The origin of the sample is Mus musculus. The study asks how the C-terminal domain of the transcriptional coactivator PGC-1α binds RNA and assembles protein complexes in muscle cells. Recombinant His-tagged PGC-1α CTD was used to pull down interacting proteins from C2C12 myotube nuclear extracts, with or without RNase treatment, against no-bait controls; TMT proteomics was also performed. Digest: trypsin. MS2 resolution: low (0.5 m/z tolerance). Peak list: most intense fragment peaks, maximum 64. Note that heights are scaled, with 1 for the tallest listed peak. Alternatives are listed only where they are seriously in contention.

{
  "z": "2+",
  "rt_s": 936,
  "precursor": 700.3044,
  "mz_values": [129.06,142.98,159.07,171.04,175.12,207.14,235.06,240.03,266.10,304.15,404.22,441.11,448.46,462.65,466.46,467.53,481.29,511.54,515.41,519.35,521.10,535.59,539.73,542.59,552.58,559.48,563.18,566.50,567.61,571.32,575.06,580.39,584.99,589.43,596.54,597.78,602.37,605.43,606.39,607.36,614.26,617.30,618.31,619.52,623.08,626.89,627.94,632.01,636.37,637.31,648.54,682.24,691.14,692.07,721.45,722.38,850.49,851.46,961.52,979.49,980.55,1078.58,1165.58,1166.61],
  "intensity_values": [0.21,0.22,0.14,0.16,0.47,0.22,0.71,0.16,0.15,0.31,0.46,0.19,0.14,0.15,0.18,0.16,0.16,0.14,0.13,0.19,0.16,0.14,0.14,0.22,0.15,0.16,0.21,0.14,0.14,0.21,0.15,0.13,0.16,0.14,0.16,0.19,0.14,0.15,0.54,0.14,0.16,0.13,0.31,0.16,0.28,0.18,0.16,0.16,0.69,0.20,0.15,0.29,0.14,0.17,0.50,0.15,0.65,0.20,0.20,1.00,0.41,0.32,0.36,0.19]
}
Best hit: M(ox)SSVEEDSDTKR
Estimated confidence: 0.99
Lower-ranked matches: none
Elemental formula: C53H90N16O26S
Precursor error: +0.7 ppm
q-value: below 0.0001
Source protein: Scaffold attachment factor B1 (Safb, D3YXK2)
Precursor neutral mass: 1398.594 Da
Identified fragments: 175.12 -> y1, 404.22 -> y3, 519.35 -> y4, 606.39 -> y5, 721.45 -> y6, 850.49 -> y7, 979.49 -> y8, 1078.58 -> y9, 1165.58 -> y10, 626.89 -> y11^2, 235.06 -> b2, 304.15 -> b3-H2O, 207.14 -> a2, 607.36 -> y5 13C, 722.38 -> y6 13C, 851.46 -> y7 13C, 980.55 -> y8 13C, 1166.61 -> y10 13C